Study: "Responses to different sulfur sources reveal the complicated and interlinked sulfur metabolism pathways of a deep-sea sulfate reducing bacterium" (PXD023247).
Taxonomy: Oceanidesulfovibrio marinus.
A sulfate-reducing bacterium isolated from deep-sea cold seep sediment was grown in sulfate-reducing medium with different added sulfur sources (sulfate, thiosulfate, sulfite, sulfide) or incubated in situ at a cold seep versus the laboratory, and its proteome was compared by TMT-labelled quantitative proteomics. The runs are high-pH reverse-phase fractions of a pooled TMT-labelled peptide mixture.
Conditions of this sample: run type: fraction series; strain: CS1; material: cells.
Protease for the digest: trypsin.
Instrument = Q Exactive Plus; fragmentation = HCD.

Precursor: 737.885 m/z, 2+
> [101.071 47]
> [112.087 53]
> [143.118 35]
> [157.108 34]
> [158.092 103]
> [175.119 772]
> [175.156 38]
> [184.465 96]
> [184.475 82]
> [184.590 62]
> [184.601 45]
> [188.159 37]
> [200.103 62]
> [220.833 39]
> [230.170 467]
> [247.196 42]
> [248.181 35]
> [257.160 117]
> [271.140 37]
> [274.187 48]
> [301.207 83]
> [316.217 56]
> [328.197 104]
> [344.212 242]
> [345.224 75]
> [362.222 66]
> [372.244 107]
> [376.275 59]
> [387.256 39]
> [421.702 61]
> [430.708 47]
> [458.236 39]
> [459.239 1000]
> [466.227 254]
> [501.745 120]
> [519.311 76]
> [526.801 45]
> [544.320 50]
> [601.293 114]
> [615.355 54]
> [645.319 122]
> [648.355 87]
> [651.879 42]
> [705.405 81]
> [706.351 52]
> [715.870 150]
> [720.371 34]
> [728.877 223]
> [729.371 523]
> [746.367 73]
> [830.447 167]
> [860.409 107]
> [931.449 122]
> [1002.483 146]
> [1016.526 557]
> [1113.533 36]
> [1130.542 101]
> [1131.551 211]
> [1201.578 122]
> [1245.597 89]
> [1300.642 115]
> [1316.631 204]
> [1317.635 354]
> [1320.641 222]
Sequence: [+229.1629]-NDWTNAAQAVR (confidence 0.99)
Modifications: a TMT 6/10/11-plex tag on the N-terminus | Elemental formula: C60[13C]4H100N19[15N]O20 | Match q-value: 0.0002 | Measured neutral mass: 1473.755 Da | Order not shown by the fragments: none
Marked peaks:
> [101.071 47] Q immonium
> [112.087 53] R-NH3 immonium
> [143.118 35] ?
> [157.108 34] y(1)-H2O
> [158.092 103] y(1)-NH3
> [175.119 772] y(1)
> [175.156 38] ?
> [184.465 96] ?
> [184.475 82] ?
> [184.590 62] ?
> [184.601 45] ?
> [188.159 37] ?
> [200.103 62] int. AQ
> [220.833 39] ?
> [230.170 467] whole tag
> [247.196 42] ?
> [248.181 35] ?
> [257.160 117] y(2)-NH3
> [271.140 37] int. AAQ
> [274.187 48] y(2)
> [301.207 83] ?
> [316.217 56] a(1)
> [328.197 104] y(3)-NH3
> [344.212 242] b(1)
> [345.224 75] y(3)
> [362.222 66] ?
> [372.244 107] ?
> [376.275 59] ?
> [387.256 39] ?
> [421.702 61] ?
> [430.708 47] ?
> [458.236 39] ?
> [459.239 1000] b(2)
> [466.227 254] ?
> [501.745 120] ?
> [519.311 76] ?
> [526.801 45] ?
> [544.320 50] y(5)
> [601.293 114] ?
> [615.355 54] y(6)
> [645.319 122] b(3)
> [648.355 87] ?
> [651.879 42] ?
> [705.405 81] ?
> [706.351 52] ?
> [715.870 150] ?
> [720.371 34] ?
> [728.877 223] precursor-H2O^2+
> [729.371 523] precursor-NH3^2+
> [746.367 73] b(4)
> [830.447 167] y(8)
> [860.409 107] b(5)
> [931.449 122] b(6)
> [1002.483 146] b(7)
> [1016.526 557] y(9)
> [1113.533 36] ?
> [1130.542 101] b(8)
> [1131.551 211] y(10)
> [1201.578 122] b(9)
> [1245.597 89] ?
> [1300.642 115] b(10)
> [1316.631 204] ?
> [1317.635 354] ?
> [1320.641 222] ?